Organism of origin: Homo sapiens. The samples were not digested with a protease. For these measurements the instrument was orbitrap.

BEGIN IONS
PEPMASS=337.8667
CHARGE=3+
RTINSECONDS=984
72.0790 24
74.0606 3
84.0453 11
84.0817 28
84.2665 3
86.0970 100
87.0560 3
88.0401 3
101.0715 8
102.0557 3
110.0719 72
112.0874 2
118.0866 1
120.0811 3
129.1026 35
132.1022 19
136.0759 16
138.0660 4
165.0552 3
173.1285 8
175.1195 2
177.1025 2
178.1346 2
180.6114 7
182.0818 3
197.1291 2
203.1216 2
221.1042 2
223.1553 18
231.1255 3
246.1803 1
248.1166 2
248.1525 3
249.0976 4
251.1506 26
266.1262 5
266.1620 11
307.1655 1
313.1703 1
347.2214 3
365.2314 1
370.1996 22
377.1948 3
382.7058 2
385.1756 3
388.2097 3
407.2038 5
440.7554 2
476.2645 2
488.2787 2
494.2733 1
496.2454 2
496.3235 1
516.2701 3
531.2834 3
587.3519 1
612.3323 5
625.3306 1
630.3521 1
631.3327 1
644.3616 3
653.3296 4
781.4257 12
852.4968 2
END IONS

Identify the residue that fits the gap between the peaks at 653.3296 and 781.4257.
Spacing 128.0961 -> lysine (K), residue mass 128.0950.

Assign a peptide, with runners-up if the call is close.
- HLHQHKVI [near certain, 99%]

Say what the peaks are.
m/z 86.0970: immonium L/I
m/z 110.0719: immonium H
m/z 84.0817: immonium K-NH3
m/z 251.1506: b2+
m/z 72.0790: immonium V
m/z 370.1996: b3-H2O+
m/z 132.1022: y1+
m/z 223.1553: a2+
m/z 781.4257: b6+
m/z 266.1620: internal HK
m/z 84.0453: immonium Q-NH3
m/z 101.0715: immonium Q
m/z 266.1262: internal HQ
m/z 653.3296: b5+
m/z 516.2701: b4+
m/z 388.2097: b3+
m/z 531.2834: internal HQHK
m/z 440.7554: b7++
m/z 382.7058: b6-NH3++
m/z 496.3235: y4+
m/z 365.2314: internal HKV
m/z 625.3306: a5+